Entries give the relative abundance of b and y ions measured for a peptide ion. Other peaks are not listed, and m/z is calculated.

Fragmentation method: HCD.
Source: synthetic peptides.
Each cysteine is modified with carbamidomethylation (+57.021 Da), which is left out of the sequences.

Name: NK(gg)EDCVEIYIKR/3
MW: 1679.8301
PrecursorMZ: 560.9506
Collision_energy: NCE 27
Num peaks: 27
175.119 100 y1
290.184 130 y4 2+
303.214 80 y2
346.726 220 y5 2+
357.188 280 b2
381.148 40 b5 2+
411.248 90 y6 2+
416.298 210 y3
430.682 20 b6 2+
460.782 50 y7 2+
486.231 70 b3
495.203 80 b7 2+
540.797 150 y8 2+
579.361 709 y4
598.311 310 y9 2+
601.258 40 b4
662.832 999 y10 2+
692.445 450 y5
761.288 210 b5
783.901 250 y11 2+
821.488 430 y6
860.357 130 b6
920.556 50 y7
989.399 200 b7
1080.587 10 y8
1102.483 50 b8
1195.614 10 y9

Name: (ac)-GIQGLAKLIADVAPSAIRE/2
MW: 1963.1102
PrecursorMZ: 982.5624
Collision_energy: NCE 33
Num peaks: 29
213.123 140 b2
304.162 30 y2
341.182 210 b3
398.203 999 b4
417.246 10 y3
511.287 330 b5
575.315 10 y5
582.325 130 b6
672.367 250 y6
691.904 90 y13 2+
727.422 40 y14 2+
743.405 180 y7
812.475 30 y16 2+
823.504 190 b8
842.473 400 y8
876.504 30 y17 2+
909.036 10 b18 2+
933.046 10 y18 2+
936.588 70 b9
957.500 170 y9
1007.625 20 b10
1028.537 420 y10
1122.652 40 b11
1141.621 420 y11
1254.705 420 y12
1382.800 220 y13
1453.837 220 y14
1566.921 20 y15
1623.943 80 y16

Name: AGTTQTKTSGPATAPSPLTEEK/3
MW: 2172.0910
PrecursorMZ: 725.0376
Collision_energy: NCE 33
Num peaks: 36
129.066 20 b2
147.113 30 y1
203.103 20 y3 2+
230.114 100 b3
276.155 50 y2
331.161 30 b4
358.695 70 y6 2+
405.198 40 y3
450.737 150 y8 2+
459.220 30 b5
467.235 20 b10 2+
486.256 10 y9 2+
506.246 160 y4
551.280 20 b12 2+
560.267 30 b6
572.298 10 y11 2+
601.804 20 b13 2+
619.330 50 y5
688.362 20 b7
716.383 579 y6
743.375 10 y15 2+
789.410 40 b8
803.415 170 y7
807.423 20 y16 2+
857.947 20 y17 2+
876.442 30 b9
900.467 999 y8
933.464 110 b10
971.504 150 y9
972.500 70 y19 2+
1030.516 10 b11
1072.552 100 y10
1101.553 30 b12
1143.589 20 y11
1273.638 20 b14
1297.663 10 y13

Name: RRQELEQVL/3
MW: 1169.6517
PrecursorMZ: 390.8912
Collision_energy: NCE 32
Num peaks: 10
132.102 260 y1
157.108 10 b2 2+
231.170 20 y2
285.659 230 b4 2+
342.201 130 b5 2+
406.722 999 b6 2+
470.752 879 b7 2+
520.286 20 b8 2+
812.437 60 b6
940.496 40 b7

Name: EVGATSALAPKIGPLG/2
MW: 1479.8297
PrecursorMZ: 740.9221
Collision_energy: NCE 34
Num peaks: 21
189.123 10 y2
229.118 90 b2
286.140 160 b3
286.176 140 y3
343.198 160 y4
357.177 60 b4
456.282 120 y5
458.225 40 b5
545.257 10 b6
584.377 80 y6
616.294 30 b7
681.429 999 y7
729.378 20 b8
752.466 380 y8
800.415 10 b9
865.551 180 y9
936.588 100 y10
1023.620 140 y11
1124.667 100 y12
1195.704 20 y13
1252.726 50 y14

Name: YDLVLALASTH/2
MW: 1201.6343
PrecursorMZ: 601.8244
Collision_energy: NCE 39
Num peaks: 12
156.077 869 y1
257.124 430 y2
279.098 999 b2
344.156 380 y3
392.182 480 b3
415.194 270 y4
491.250 30 b4
528.278 150 y5
599.315 220 y6
712.399 230 y7
811.467 60 y8
1039.578 20 y10

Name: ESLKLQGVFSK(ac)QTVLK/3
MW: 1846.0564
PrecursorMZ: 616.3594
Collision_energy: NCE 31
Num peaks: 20
147.113 320 y1
217.082 20 b2
260.197 230 y2
359.265 80 y3
379.742 20 y6 2+
423.258 170 y7 2+
460.313 230 y4
496.792 290 y8 2+
571.345 160 b5
588.372 290 y5
699.404 130 b6
744.906 30 b13 2+
756.425 290 b7
758.477 340 y6
845.509 999 y7
855.493 230 b8
992.578 929 y8
1002.562 70 b9
1089.594 30 b10
1148.667 70 y10

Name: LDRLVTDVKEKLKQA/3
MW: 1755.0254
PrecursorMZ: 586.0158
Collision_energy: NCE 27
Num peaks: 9
218.114 133 y2
422.766 133 y7 2+
472.300 999 y8 2+
580.338 666 y10 2+
705.919 133 b12 2+
716.430 133 y6
769.967 200 b13 2+
813.446 599 b7
912.515 133 b8

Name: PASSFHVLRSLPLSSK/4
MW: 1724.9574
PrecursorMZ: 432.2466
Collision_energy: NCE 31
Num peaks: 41
147.113 577 y1
169.097 244 b2
234.145 400 y2
256.129 111 b3
266.160 178 y5 2+
314.148 466 b6 2+
321.177 444 y3
332.519 44 b9 3+
343.161 133 b4
361.530 155 b10 3+
363.682 67 b7 2+
399.224 511 b11 3+
412.919 355 y11 3+
431.575 244 b12 3+
434.261 133 y4
444.269 44 y8 2+
461.942 155 y12 3+
469.270 67 b13 3+
490.230 155 b5
490.952 311 y13 3+
498.275 111 b9 2+
500.811 577 y9 2+
519.963 799 y14 3+
527.291 44 b15 3+
531.314 444 y5
541.791 222 b10 2+
543.642 666 y15 3+
550.345 999 y10 2+
598.333 577 b11 2+
618.875 577 y11 2+
627.289 111 b6
644.398 22 y6
646.859 89 b12 2+
692.409 266 y12 2+
703.401 133 b13 2+
731.430 44 y7
735.925 355 y13 2+
746.917 44 b14 2+
779.441 200 y14 2+
1000.615 44 y9
1195.658 44 b11

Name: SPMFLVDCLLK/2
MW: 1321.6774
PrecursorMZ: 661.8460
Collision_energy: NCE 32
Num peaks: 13
147.113 589 y1
185.092 579 b2
260.197 370 y2
316.133 400 b3
373.281 90 y3
463.201 370 b4
533.312 270 y4
618.330 300 y10 2+
648.339 639 y5
747.407 869 y6
860.491 999 y7
1007.559 959 y8
1138.600 470 y9